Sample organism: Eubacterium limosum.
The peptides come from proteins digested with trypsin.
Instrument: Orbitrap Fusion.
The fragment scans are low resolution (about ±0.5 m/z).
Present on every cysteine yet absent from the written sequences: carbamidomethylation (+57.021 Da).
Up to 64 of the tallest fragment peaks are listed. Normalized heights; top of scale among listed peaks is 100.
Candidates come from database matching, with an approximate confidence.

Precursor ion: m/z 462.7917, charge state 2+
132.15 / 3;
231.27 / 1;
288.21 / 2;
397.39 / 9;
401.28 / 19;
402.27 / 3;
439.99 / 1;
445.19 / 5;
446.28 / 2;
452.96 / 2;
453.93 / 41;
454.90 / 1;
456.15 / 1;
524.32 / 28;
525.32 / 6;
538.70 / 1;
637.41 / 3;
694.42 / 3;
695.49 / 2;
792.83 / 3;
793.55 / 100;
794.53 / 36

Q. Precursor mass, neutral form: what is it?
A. 923.569 Da = 2 × (m/z − 1.00728).

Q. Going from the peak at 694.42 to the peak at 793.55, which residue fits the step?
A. The gap comes to 99.13. The residue that fits is valine (V), residue mass 99.07.

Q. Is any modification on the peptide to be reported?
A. No modification to report.

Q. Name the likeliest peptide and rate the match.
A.
1) IPLAELGVI 99%

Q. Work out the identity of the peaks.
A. 132.15 = y_1, 231.27 = y_2, 288.21 = y_3, 397.39 = y_8-18^2 or b_8^2, 401.28 = y_4, 402.27 = y_4 13C, 453.93 = prec-18^2, 524.32 = b_5, 525.32 = b_5 13C, 637.41 = b_6, 694.42 = b_7, 793.55 = b_8, 794.53 = b_8 13C

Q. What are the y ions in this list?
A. y1, y2, y3 and y4.